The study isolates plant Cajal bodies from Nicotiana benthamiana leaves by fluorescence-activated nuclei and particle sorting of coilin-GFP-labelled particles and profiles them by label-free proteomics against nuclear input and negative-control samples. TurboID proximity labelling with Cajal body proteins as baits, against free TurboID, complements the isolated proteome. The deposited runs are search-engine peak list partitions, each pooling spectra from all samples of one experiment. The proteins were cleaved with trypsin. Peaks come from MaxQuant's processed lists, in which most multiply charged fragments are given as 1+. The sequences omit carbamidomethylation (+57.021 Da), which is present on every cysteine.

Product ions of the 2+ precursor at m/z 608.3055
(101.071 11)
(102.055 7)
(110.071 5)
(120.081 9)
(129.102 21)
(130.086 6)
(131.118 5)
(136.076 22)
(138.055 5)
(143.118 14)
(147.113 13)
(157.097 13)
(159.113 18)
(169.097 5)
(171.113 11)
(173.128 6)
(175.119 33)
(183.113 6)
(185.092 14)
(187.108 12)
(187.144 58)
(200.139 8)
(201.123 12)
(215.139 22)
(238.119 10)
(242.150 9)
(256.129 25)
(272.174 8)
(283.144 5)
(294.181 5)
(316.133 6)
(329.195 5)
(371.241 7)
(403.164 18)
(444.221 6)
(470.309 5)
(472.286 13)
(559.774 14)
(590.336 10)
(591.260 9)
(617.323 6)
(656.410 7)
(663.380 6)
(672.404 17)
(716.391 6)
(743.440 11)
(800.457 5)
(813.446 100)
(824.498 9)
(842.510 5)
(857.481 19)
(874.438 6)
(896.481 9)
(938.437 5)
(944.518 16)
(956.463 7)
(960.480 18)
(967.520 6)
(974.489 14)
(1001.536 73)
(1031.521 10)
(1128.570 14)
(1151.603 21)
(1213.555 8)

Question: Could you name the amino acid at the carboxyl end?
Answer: R = arginine.

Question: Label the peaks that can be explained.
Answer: 102.055 is imm. E, 157.097 is a2, 175.119 is y1, 185.092 is b2, 238.119 is b3-H2O, 256.129 is b3, 316.133 is int. PAM[Oxidation], 403.164 is b4, 617.323 is y5, 716.391 is y6, 813.446 is y7, 896.481 is y8-CH4SO, 960.480 is y8, 967.520 is y9-CH4SO, 1031.521 is y9, 1128.570 is y10

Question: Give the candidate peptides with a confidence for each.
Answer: SPAM[Oxidation]PVAELER
Reliability: 0.99
Alternative assignments: nothing close

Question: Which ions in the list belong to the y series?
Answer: y1, y5, y6, y7, y8, y9 and y10.